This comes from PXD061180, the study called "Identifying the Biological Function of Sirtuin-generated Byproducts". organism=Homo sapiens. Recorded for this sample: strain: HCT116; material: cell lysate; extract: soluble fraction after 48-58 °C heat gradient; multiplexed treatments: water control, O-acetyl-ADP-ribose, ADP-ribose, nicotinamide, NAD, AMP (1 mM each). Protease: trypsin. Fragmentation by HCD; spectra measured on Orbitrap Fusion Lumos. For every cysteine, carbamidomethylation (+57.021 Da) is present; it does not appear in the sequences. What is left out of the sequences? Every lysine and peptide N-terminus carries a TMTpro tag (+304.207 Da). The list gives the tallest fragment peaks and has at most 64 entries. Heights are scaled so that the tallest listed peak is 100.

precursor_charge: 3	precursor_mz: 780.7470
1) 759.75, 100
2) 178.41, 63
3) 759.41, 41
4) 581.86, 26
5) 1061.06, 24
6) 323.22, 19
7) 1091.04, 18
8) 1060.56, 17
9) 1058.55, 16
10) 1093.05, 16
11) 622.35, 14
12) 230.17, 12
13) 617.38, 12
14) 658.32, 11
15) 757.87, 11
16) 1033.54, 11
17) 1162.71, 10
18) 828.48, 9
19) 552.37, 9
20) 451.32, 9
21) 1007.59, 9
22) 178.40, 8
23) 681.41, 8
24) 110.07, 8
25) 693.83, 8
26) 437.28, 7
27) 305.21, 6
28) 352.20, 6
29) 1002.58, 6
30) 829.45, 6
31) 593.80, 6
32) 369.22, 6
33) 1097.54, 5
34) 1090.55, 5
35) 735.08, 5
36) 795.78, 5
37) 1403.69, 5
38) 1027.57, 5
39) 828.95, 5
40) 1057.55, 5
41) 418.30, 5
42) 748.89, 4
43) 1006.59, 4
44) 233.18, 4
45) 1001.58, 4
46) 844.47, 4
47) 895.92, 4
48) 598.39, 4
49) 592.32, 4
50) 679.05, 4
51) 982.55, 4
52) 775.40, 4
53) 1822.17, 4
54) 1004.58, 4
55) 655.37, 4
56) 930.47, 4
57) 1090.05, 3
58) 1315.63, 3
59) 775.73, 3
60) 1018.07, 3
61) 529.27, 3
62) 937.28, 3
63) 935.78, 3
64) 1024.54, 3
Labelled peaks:
  369.22 y(3) +PPR
  1097.54 y(11)
  418.30 b(1) +I
  437.28 b(5) 2+
  622.35 b(9) 2+
  828.95 b(14) 2+
  352.20 y(3)-NH3
  1033.54 y(11)-CH4SO
  1403.69 y(15)-CH4SO
  759.41 precursor-CH4SO 3+
  305.21 whole tag
  759.75 precursor-CH4SO 3+ 13C
  829.45 b(14) 2+ 13C
Likeliest peptide: IVAERPGTN[+0.9840]STGPAPM[+15.9949]APPR (prob. 0.45)
Precursor neutral mass: 2339.219 Da